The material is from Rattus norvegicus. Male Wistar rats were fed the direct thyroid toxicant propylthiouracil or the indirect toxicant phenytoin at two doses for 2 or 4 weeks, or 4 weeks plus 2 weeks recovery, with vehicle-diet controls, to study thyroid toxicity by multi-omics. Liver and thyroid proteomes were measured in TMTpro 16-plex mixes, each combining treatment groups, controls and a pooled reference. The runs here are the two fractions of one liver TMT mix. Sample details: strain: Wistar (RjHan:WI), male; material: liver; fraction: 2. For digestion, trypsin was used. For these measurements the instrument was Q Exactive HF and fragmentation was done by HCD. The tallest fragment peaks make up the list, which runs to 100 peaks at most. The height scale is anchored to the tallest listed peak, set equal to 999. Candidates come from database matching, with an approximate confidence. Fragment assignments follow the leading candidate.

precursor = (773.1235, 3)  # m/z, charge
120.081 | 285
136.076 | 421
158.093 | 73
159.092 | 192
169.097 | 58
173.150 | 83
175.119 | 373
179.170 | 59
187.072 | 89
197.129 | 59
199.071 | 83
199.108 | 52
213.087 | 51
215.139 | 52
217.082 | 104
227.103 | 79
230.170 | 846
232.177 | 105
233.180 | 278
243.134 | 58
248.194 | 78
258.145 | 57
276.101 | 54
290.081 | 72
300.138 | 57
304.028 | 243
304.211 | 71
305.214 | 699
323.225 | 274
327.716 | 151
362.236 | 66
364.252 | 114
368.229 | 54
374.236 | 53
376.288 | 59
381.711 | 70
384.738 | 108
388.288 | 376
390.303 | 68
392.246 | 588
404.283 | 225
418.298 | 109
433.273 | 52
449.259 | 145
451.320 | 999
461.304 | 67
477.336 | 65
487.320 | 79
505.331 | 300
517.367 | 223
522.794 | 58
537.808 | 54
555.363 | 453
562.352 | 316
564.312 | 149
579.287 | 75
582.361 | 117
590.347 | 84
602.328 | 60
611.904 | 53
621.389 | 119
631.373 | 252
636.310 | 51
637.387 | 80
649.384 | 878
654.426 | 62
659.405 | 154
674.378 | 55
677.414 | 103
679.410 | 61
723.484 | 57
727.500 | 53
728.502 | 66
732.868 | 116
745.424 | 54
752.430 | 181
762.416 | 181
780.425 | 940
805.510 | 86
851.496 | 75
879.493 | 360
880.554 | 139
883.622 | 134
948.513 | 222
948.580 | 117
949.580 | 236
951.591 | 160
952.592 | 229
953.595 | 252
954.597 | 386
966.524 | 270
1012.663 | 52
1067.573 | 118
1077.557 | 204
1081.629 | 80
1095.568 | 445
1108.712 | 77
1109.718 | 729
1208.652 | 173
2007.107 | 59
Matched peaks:
* 199.071 = SE-H2O internal
* 199.108 = PE-CO internal
* 215.139 = EI-CO internal
* 217.082 = SE internal
* 227.103 = PE internal
* 243.134 = EI internal
* 258.145 = LGS internal
* 276.101 = GSM internal
* 305.214 = whole tag
* 364.252 = a1
* 392.246 = b1
* 451.320 = y1
* 477.336 = a2
* 487.320 = b2-H2O
* 505.331 = b2
* 555.363 = y4^2
* 562.352 = b3
* 611.904 = y5^2
* 621.389 = a4
* 631.373 = b4-H2O
* 649.384 = b4
* 659.405 = PEK(tmtpro) internal
* 752.430 = a5
* 762.416 = b5-H2O
* 780.425 = b5
* 851.496 = a6
* 879.493 = b6
* 883.622 = y2
* 948.513 = b7-H2O
* 966.524 = b7
* 1012.663 = y3
* 1067.573 = a8
* 1077.557 = b8-H2O
* 1095.568 = b8
* 1109.718 = y4
* 1208.652 = b9
Hits:
#1 (tmtpro)-SLGSMVSEIPEK(tmtpro)K(tmtpro) (0.99)
Modifications: a TMTpro tag on the N-terminus, a TMTpro tag on K12 and a TMTpro tag on K13
Elemental formula: C84[13C]21H180N18[15N]6O30S
Theoretical neutral mass: 2316.3545 Da
Intensity explained: 52%
Order not shown by the fragments: none